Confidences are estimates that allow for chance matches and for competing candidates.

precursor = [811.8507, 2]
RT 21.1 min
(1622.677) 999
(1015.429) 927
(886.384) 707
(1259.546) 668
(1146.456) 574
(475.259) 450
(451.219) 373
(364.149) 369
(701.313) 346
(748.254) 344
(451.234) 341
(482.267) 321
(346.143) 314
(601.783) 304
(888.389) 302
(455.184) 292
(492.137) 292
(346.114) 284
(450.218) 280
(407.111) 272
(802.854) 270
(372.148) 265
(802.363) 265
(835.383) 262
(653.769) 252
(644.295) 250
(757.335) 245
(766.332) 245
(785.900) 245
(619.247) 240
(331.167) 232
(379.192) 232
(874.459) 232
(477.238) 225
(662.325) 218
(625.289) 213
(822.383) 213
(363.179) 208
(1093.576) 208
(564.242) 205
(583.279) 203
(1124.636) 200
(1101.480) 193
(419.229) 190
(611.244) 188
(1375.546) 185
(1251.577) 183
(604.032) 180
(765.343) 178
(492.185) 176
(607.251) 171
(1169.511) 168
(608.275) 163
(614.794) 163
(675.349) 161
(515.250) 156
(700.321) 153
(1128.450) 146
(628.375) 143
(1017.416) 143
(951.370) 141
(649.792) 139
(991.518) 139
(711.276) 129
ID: FTDLMEEGSYSSEK 99%
Elemental formula: C69H103N15O28S
Matched intensity: 29%
Protein: Cinnamoyl-CoA reductase 2 (LOC107765220, A0A1S3XHC6)
Location: 279-292
Order not fixed by the main ion series: F1-D3, S9-Y10, S11-K14
Peak annotations:
  346.14 b3-H2O
  364.15 b3
  450.22 y4
  477.24 b4
  608.28 b5
  700.32 y6
  757.34 y7
  802.85 prec-H2O(2+)
  886.38 y8
  1015.43 y9
  1128.45 y10-H2O
  1146.46 y10
  1259.55 y11

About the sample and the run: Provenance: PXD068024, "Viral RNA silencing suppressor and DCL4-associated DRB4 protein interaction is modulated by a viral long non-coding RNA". Sample source (organism): Nicotiana benthamiana. Experimental condition: material: leaf; treatment: TurboID-EYFP-p14 (bait); extract: streptavidin enrichment of biotinylated proteins; dose: 200 µM biotin; time: 40 h post-infiltration plus 6 h biotin; method: timsTOF Pro 2, DDA. The proteins had been digested by trypsin.